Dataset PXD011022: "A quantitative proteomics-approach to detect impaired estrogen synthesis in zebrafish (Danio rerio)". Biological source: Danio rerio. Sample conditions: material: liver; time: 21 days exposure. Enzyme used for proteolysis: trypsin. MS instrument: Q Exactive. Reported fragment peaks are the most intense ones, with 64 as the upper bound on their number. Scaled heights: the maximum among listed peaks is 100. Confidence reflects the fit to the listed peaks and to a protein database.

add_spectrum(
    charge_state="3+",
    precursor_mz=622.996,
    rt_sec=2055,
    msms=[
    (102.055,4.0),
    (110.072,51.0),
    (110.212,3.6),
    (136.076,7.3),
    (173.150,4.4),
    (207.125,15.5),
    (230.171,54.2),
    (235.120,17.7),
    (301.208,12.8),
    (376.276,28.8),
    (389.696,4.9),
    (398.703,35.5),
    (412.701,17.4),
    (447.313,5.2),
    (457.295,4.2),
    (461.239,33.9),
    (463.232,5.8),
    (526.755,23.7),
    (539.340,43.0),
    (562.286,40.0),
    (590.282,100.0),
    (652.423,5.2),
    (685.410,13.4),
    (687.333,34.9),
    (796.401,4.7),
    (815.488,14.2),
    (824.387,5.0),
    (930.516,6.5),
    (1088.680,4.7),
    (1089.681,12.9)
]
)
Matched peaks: [(376.28, "y1"), (539.34, "y2"), (652.42, "y3"), (815.49, "y4"), (930.52, "y5"), (301.21, "b1"), (461.24, "b2"), (590.28, "b3"), (687.33, "b4"), (824.39, "b5"), (412.70, "b5^2"), (526.76, "b7^2"), (562.29, "a3"), (796.40, "a5"), (207.13, "internal PH-CO"), (235.12, "internal PH"), (463.23, "internal PHLD"), (102.06, "Imm-E"), (110.07, "Imm-H"), (136.08, "Imm-Y"), (230.17, "tag ion")]
Best candidate: (+229.16)-AC(+57.02)EPHLDYIYK(+229.16)
Certainty: 0.99
Chemical formula: C80[13C]8H133N17[15N]2O23S
Intensity explained: 86%
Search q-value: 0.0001
Observed mass: 1865.966 Da
Residues whose order the peaks leave open: none